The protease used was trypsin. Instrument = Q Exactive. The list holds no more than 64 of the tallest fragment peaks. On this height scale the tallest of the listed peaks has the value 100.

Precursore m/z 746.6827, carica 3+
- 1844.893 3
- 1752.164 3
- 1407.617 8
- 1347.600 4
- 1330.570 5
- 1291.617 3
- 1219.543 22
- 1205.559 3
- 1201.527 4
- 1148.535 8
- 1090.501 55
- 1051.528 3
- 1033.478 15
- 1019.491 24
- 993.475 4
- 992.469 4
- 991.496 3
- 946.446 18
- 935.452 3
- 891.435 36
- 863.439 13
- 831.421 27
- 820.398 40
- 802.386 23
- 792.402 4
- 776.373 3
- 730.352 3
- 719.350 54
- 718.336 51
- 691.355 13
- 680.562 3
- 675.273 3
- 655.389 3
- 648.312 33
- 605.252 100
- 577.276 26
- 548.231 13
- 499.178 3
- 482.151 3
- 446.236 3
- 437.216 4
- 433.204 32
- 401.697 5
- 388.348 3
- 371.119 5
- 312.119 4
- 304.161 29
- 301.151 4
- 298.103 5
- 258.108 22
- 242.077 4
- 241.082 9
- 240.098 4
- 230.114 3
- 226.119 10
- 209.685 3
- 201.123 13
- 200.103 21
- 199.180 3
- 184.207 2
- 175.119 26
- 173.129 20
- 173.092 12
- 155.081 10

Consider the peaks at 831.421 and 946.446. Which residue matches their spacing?
The observed gap, 115.025, agrees with the residue mass of aspartate (D), 115.027.

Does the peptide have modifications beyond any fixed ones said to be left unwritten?
Negative.

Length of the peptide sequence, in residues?
The peptide has 21 residues.

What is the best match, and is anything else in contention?
  RTSTMAATAQEGSDLLGDEER (0.99)

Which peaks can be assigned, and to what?
int. AT-H2O	155.081
int. AT	173.092
y_1	175.119
int. AQ	200.103
int. QE-CO	230.114
int. QE-H2O	240.098
int. QE	258.108
int. TAQ	301.151
y_2	304.161
b_8-H2O++	401.697
y_3	433.204
b_9-H2O++	437.216
b_4	446.236
y_4	548.231
b_5	577.276
y_5	605.252
b_6	648.312
a_7	691.355
y_6	718.336
b_7	719.350
a_8	792.402
b_8-H2O	802.386
b_8	820.398
y_7	831.421
a_9	863.439
b_9	891.435
y_8	946.446
a_10	991.496
b_10	1019.491
y_9	1033.478
y_10	1090.501
b_11	1148.535
y_11-H2O	1201.527
b_12	1205.559
y_11	1219.543
y_12-NH3	1330.570
y_12	1347.600
b_14	1407.617

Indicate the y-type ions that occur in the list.
y1, y2, y3, y4, y5, y6, y7, y8, y9, y10, y11 and y12.

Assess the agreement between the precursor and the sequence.
Since the calculated m/z is 746.6816, the error works out to +1.5 ppm.

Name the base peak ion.
m/z 605.252 is identified as y_5, representing the last 5 residues (GDEER), charge 1+.